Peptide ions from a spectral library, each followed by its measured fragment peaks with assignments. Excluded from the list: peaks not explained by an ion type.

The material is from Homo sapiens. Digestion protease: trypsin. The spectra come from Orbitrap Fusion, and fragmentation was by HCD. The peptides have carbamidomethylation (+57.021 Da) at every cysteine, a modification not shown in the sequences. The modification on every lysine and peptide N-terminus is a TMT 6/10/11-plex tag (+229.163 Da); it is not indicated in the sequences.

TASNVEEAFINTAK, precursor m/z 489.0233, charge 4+
	102.055 (10) "immonium E"
	120.081 (39) "immonium F"
	145.097 (2) "int(TA-28)"
	173.092 (3) "int(TA)"
	191.118 (4) "int(AF-28)"
	198.087 (2) "int(NT-18)"
	201.087 (6) "int(EA)"
	216.098 (5) "int(NT)"
	219.113 (5) "int(AF)"
	228.135 (2) "int(IN)"
	229.119 (3) "int(VE)"
	230.170 (10) "tag ion"
	231.097 (2) "int(EE-28)"
	233.165 (8) "int(FI-28)"
	241.082 (4) "int(EE-18)"
	259.092 (8) "int(EE)"
	261.160 (3) "int(FI)"
	312.118 (5) "int(EEA-18)"
	322.700 (8) "y_4-18^2"
	330.128 (7) "int(EEA)"
	331.217 (5) "b_1"
	348.155 (7) "int(EAF)"
	376.275 (79) "y_1"
	379.242 (3) "y_5-18^2"
	402.255 (18) "b_2"
	447.313 (40) "y_2"
	452.775 (2) "y_6-18^2"
	461.293 (2) "a_3"
	471.277 (11) "b_3-18"
	477.199 (3) "int(EEAF)"
	530.349 (4) "y_3-18"
	548.361 (24) "y_3"
	575.335 (10) "a_4"
	585.319 (7) "b_4-18"
	603.330 (100) "b_4"
	644.393 (27) "y_4-18"
	645.380 (16) "y_4-17"
	662.404 (30) "y_4"
	674.403 (6) "a_5"
	685.373 (2) "b_5-17"
	702.399 (24) "b_5"
	757.477 (5) "y_5-18"
	758.467 (6) "y_5-17"
	775.486 (10) "y_5"
	814.408 (3) "b_6-17"
	831.439 (8) "b_6"
	905.537 (2) "y_6-17"
	922.555 (2) "y_6"
	960.483 (4) "b_7"
	1014.495 (4) "b_8-17"
	1031.520 (10) "b_8"
	1178.588 (3) "b_9"
Match confidence: 99%

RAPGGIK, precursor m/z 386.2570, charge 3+
	112.087 (4) "immonium R-17"
	193.639 (19) "b_1^2"
	212.103 (3) "int(PGG)"
	220.150 (3) "b_2-18^2"
	220.644 (3) "b_2-17^2"
	230.170 (36) "tag ion"
	269.171 (4) "b_3-17^2"
	297.192 (2) "b_4-18^2"
	297.681 (5) "b_4-17^2"
	306.195 (2) "b_4^2"
	326.193 (3) "b_5-17^2"
	334.706 (6) "b_5^2"
	350.731 (6) "y_5^2"
	376.276 (100) "y_1"
	391.245 (2) "b_6^2"
	440.282 (59) "b_2-17"
	457.308 (2) "b_2"
	489.360 (17) "y_2"
	546.382 (23) "y_3"
	594.357 (11) "b_4-17"
	603.403 (35) "y_4"
	651.378 (45) "b_5-17"
	668.405 (8) "b_5"
	700.457 (16) "y_5"
	753.496 (13) "a_6"
	764.463 (5) "b_6-17"
	771.492 (5) "y_6"
	781.490 (6) "b_6"
Match confidence: 99%

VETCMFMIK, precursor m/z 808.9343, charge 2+
	120.081 (9) "immonium F"
	230.170 (100) "tag ion"
	301.243 (21) "a_1"
	329.238 (26) "b_1"
	376.276 (74) "y_1"
	430.287 (4) "a_2"
	458.281 (27) "b_2"
	489.360 (26) "y_2"
	531.334 (5) "a_3"
	559.328 (10) "b_3"
	620.401 (18) "y_3"
	691.363 (6) "a_4"
	719.359 (15) "b_4"
	767.469 (15) "y_4"
	799.931 (9) "prec-18^2"
	800.435 (15) "prec-18^2 M+1"
	822.406 (5) "a_5"
	850.399 (21) "b_5"
	898.511 (9) "y_5"
	969.477 (5) "a_6"
	997.468 (29) "b_6"
	1058.543 (9) "y_6"
	1128.510 (29) "b_7"
	1159.590 (16) "y_7"
	1241.593 (19) "b_8"
	1288.630 (20) "y_8"
Match confidence: 99%